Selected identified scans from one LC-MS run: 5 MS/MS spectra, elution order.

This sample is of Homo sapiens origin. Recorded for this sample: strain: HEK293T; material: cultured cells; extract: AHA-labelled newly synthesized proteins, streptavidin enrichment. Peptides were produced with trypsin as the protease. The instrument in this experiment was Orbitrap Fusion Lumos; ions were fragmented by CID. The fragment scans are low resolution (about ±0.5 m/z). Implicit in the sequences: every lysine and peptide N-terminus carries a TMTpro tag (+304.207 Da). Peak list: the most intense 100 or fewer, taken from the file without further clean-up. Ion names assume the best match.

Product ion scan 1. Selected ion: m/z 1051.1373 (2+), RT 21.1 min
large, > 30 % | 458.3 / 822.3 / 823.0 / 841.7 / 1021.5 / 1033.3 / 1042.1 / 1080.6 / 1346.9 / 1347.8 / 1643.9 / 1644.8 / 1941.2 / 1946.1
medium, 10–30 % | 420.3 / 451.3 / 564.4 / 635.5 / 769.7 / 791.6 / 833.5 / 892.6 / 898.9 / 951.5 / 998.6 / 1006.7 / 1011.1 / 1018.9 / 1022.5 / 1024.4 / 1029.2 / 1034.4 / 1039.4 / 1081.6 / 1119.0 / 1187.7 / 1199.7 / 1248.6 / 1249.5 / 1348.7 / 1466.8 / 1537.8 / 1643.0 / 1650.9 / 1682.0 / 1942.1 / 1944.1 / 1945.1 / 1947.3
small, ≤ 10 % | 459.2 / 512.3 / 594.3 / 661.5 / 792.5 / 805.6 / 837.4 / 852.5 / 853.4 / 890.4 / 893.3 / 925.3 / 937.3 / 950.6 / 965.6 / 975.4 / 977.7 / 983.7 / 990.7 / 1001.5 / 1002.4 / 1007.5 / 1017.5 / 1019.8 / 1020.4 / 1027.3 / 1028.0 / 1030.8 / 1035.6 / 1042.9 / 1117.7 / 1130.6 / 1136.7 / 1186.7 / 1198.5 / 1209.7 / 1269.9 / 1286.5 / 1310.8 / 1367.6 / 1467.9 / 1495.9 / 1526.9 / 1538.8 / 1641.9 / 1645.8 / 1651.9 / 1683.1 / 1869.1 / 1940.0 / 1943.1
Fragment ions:
- 451.3: y1
- 564.4: y2
- 635.5: y3
- 791.6: y5
- 892.6: y6
- 1021.5: y7
- 1136.7: y8
- 1682.0: y10
- 841.7: y10++
- 420.3: b1
- 852.5: b2
- 965.6: b3
- 1080.6: b4
- 1209.7: b5
- 1310.8: b6
- 1367.6: b7
- 1466.8: b8
- 1537.8: b9
- 1650.9: b10
- 1042.1: prec-H2O++
- 792.5: y5 13C
- 1022.5: y7 13C
- 1081.6: b4 13C
- 1467.9: b8 13C
- 1538.8: b9 13C
- 1651.9: b10 13C
- 1683.1: y10 13C
Peptide: DKLDETGVALK (0.99)
Modified residues: only the fixed ones
Matched intensity: 27%
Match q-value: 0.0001

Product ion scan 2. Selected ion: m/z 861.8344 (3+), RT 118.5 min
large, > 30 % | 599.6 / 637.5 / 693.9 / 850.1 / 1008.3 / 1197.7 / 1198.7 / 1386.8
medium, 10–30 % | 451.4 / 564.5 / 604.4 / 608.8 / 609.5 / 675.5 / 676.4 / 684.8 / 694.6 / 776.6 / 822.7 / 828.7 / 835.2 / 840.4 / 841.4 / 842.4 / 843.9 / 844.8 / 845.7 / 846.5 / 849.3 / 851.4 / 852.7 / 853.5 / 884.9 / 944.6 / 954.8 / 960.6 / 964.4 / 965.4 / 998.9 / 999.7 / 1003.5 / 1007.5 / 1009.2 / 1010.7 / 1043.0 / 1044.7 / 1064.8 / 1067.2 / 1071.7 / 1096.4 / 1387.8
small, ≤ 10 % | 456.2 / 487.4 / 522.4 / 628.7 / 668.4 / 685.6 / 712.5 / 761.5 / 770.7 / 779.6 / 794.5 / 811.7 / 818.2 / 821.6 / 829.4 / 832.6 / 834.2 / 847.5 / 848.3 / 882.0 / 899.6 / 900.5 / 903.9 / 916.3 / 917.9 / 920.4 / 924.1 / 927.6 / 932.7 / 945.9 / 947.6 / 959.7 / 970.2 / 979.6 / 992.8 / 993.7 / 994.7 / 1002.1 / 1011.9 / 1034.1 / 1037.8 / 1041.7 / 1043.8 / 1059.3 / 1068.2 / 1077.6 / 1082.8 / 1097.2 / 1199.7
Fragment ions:
- 676.4: y6
- 1003.5: y9
- 1197.7: y11
- 599.6: y11++
- 604.4: b3
- 675.5: b4
- 776.6: b5
- 637.5: b11++
- 1386.8: b12
- 693.9: b12++
- 841.4: b15++
- 1096.4: b20++
- 487.4: b2-H2O
- 832.6: y16++ or b15-H2O++
- 1198.7: y11 13C
- 1387.8: b12 13C
Peptide: SLVATSGPQAGLPPTLLSPVAFR (0.90)
Modified residues: only the fixed ones
Matched intensity: 32%
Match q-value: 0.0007

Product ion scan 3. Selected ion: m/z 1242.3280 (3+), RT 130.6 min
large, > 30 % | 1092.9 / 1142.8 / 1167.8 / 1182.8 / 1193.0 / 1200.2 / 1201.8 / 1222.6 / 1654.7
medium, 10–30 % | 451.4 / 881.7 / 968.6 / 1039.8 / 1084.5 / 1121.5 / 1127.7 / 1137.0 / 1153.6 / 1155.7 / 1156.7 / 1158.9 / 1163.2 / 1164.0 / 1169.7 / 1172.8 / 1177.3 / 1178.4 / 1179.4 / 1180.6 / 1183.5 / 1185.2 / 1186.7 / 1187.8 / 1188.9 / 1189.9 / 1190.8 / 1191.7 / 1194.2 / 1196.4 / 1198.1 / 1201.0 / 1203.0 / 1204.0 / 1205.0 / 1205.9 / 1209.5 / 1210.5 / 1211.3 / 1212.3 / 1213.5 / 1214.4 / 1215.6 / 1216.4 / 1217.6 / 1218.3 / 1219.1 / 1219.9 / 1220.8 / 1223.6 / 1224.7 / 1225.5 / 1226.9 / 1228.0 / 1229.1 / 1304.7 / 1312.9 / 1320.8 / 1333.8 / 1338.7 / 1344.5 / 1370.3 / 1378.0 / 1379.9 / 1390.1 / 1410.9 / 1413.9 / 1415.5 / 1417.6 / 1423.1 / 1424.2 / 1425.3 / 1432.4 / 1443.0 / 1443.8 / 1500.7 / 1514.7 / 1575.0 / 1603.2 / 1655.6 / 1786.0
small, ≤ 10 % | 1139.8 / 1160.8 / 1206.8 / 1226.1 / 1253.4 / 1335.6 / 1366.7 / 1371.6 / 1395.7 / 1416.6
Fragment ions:
- 451.4: y1
- 881.7: y5
- 968.6: y6
- 1320.8: y21++
- 1443.0: y23++
- 1654.7: y27++
- 1172.8: b18++
- 1039.8: b16++ or y7
Peptide: IPVLNPFESPSDYSNLHEQTLASPSVFK (0.90)
Modified residues: only the fixed ones
Matched intensity: 6%
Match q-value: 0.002

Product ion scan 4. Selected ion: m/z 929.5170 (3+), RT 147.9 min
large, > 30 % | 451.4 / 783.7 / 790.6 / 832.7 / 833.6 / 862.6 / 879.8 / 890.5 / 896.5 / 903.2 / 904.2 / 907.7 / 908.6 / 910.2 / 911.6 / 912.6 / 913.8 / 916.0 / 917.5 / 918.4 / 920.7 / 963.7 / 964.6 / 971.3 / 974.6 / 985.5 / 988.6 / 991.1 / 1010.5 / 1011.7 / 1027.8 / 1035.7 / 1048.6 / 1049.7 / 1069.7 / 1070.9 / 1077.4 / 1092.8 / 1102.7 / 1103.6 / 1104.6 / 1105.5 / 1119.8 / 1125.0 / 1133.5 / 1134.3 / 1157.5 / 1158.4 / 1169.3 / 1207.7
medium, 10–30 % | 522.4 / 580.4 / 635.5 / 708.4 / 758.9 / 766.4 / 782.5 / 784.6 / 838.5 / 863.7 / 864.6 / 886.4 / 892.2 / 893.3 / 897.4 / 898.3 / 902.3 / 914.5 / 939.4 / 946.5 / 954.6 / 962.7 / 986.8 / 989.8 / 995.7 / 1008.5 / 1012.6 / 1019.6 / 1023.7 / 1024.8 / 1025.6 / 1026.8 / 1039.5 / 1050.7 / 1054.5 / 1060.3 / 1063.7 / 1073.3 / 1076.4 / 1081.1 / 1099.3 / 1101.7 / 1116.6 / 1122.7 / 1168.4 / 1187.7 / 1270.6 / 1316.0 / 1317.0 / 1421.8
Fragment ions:
- 896.5: y7
- 1010.5: y9
- 1157.5: y10
- 1270.6: y11
- 790.6: y14++
- 1019.6: y18++
- 1076.4: y19++
- 862.6: b5
- 963.7: b6
- 1207.7: b8
- 758.9: b11++
- 917.5: b14++
- 1060.3: b17++
- 1125.0: b18++
- 863.7: b5 13C
- 964.6: b6 13C
- 1011.7: y9 13C
Peptide: ETTLITPFPVLLFGGDIEVQHR (0.90)
Modified residues: only the fixed ones
Matched intensity: 17%
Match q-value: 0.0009

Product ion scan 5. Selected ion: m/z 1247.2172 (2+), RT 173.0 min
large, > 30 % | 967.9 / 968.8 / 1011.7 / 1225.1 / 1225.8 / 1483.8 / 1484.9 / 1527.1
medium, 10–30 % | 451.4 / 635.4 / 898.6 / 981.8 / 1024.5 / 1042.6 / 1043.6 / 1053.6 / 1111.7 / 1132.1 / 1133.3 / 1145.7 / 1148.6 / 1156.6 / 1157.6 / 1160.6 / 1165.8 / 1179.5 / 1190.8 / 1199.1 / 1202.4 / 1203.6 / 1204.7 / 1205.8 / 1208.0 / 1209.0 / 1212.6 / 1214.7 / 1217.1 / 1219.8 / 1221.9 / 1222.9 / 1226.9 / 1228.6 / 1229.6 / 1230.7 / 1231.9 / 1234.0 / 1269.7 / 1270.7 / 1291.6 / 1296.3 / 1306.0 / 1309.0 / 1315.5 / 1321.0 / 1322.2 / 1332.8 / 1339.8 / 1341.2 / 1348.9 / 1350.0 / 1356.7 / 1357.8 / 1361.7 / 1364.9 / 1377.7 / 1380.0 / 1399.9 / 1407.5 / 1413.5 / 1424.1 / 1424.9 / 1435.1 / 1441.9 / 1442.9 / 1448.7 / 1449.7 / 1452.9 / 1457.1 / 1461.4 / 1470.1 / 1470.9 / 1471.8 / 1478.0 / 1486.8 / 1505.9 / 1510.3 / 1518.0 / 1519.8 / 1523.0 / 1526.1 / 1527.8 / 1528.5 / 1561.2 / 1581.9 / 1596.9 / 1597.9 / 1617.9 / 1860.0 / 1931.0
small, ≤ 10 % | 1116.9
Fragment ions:
- 451.4: y1
- 635.4: y3
- 1225.1: y8
- 1042.6: b7
- 1156.6: b8
- 1269.7: b9
- 1356.7: b10
- 1024.5: b7-H2O
- 1339.8: b10-NH3
- 1486.8: b11-NH3
- 1270.7: b9 13C
- 1357.8: b10 13C
Peptide: VFGSFAENLSFLLEALK (0.90)
Modified residues: only the fixed ones
Matched intensity: 12%
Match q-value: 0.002